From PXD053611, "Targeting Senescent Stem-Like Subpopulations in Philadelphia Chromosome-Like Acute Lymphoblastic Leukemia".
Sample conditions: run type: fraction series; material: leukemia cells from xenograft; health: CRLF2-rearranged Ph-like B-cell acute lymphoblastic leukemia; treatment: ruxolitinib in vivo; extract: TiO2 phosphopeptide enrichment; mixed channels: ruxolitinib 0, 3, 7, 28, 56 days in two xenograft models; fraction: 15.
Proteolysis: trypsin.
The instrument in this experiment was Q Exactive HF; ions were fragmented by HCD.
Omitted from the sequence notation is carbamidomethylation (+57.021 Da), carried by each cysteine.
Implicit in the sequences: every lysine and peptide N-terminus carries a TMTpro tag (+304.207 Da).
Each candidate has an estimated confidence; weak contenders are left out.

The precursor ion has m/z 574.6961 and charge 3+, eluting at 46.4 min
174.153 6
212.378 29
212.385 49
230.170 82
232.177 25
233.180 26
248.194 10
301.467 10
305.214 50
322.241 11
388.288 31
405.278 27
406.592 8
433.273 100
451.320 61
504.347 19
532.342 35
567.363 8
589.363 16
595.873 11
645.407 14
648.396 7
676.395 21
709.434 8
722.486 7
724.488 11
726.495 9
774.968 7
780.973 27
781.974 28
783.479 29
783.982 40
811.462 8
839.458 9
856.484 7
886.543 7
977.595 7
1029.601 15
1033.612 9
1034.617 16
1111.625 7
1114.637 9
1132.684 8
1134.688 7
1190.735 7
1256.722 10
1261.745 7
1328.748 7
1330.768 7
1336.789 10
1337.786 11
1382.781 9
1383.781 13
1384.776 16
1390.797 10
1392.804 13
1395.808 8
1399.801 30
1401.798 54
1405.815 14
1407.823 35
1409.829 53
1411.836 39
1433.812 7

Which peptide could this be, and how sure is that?
#1 QVGSYKK: very high

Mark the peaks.
tag ion	305.214
a1	405.278
b1	433.273
y1	451.320
a2	504.347
b2	532.342
y4^2	567.363
b3	589.363
y5^2	595.873
y6^2	645.407
a4	648.396
b4	676.395
a5	811.462
b5	839.458
y5	1190.735